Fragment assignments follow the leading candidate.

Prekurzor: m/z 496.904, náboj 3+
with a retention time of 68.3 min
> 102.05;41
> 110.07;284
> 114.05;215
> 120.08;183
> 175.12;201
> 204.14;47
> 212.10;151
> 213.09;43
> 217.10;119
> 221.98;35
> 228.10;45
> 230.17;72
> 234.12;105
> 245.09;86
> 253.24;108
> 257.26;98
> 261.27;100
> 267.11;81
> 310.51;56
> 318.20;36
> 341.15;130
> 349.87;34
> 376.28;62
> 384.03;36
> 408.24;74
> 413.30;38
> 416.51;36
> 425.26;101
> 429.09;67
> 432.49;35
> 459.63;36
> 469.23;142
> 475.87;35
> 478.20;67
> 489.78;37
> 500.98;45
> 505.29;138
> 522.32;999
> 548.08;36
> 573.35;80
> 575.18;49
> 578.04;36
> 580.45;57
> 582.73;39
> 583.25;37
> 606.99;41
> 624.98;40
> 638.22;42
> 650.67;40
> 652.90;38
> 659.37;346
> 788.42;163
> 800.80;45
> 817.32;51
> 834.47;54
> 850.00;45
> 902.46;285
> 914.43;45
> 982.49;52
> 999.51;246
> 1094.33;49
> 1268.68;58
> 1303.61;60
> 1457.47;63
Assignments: 175.12 (y1) | 425.26 (y3) | 522.32 (y4) | 659.37 (y5) | 788.42 (y6) | 902.46 (y7) | 999.51 (y8) | 114.05 (b1) | 228.10 (b2) | 408.24 (y3-NH3) | 505.29 (y4-NH3) | 982.49 (y8-NH3) | 212.10 (int(PN)) | 213.09 (int(DP)) | 267.11 (int(EH)) | 341.15 (int(PNE)) | 478.20 (int(PNEH)) | 102.05 (imm. E) | 110.07 (imm. H) | 120.08 (imm. F)
Candidate: (ac)-ANFDPNEHPHIR
Match confidence: firm
Other contenders: none
Modifications: acetylation on the N-terminus | Formula: C65H93N21O20 | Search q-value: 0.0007 | Protein: Galactose-1-phosphate uridylyltransferase (MGAL_10B041103, A0A8B6DZX4) | Position in protein: 2-13 | Measured neutral mass: 1487.690 Da | Order not shown by the fragments: F3-D4, H10-I11

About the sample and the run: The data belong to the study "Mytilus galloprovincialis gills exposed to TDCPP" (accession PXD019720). The sample analysed here came from Mytilus galloprovincialis. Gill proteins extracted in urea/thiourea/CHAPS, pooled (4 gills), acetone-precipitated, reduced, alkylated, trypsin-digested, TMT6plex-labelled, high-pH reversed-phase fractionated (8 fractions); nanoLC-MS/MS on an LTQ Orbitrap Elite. Recorded for this sample: run type: fraction series; material: gills; mixed conditions: control, solvent control (acetone) and TDCPP 10 µg/L at 7 and 28 days; extract: high pH reversed-phase peptide fraction; fraction: fraction 1. Cleavage enzyme: trypsin. MS/MS acquired on LTQ Orbitrap Elite.